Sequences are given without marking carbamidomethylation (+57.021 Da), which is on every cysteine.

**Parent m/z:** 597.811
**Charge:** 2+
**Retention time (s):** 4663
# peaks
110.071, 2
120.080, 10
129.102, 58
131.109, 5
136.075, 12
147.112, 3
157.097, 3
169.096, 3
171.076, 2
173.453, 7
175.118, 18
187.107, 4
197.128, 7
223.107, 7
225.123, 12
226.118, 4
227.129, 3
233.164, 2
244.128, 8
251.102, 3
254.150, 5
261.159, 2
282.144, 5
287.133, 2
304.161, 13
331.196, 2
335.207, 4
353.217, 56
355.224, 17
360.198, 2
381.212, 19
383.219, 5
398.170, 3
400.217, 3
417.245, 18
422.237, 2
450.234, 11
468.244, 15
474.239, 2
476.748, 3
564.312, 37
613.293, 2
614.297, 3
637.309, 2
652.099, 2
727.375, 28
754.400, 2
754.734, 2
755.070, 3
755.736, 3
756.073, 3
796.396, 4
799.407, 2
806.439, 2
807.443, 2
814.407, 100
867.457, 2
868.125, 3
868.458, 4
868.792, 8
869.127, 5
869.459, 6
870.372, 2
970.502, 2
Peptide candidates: {"[-17.0265]-QLGVSYFLER": 0.99}
Elemental formula: C56H83N13O16
Intensity explained: 81%
Bonds covered: 8 of 9
Source protein: 4-deoxy-L-threo-5-hexosulose-uronate ketol-isomerase (kduI, Q8X6I8)
Neutral mass: 1193.607 Da
Order taken from the database: Q1-L2
Interpreted peaks: immonium F at 120.080 | GV-CO internal at 129.102 | immonium Y at 136.075 | GV internal at 157.097 | VS-H2O internal at 169.096 | y(1) at 175.118 | VS internal at 187.107 | a(2) at 197.128 | SY-CO internal at 223.107 | b(2) at 225.123 | GVS-H2O internal at 226.118 | FL-CO internal at 233.164 | GVS internal at 244.128 | SY internal at 251.102 | a(3) at 254.150 | FL internal at 261.159 | b(3) at 282.144 | y(2)-NH3 at 287.133 | y(2) at 304.161 | a(4) at 353.217 | b(4) at 381.212 | SYF internal at 398.170 | y(3)-NH3 at 400.217 | y(3) at 417.245 | b(5)-H2O at 450.234 | b(5) at 468.244 | y(8)-H2O++ at 476.748 | y(4) at 564.312 | b(6)-H2O at 613.293 | y(5) at 727.375 | y(6)-H2O at 796.396 | y(6) at 814.407 | y(8) at 970.502

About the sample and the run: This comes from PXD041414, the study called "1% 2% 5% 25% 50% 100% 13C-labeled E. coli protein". The sample material stems from Escherichia coli. E. coli grown in M9 with 12C/13C glucose mixes; TCA-acetone protein extraction, FASP trypsin digestion; UltiMate 3000 nanoLC with Orbitrap Fusion Tribrid, data-dependent acquisition. The protein sample was treated with trypsin for digestion. Setup: Orbitrap Fusion, HCD.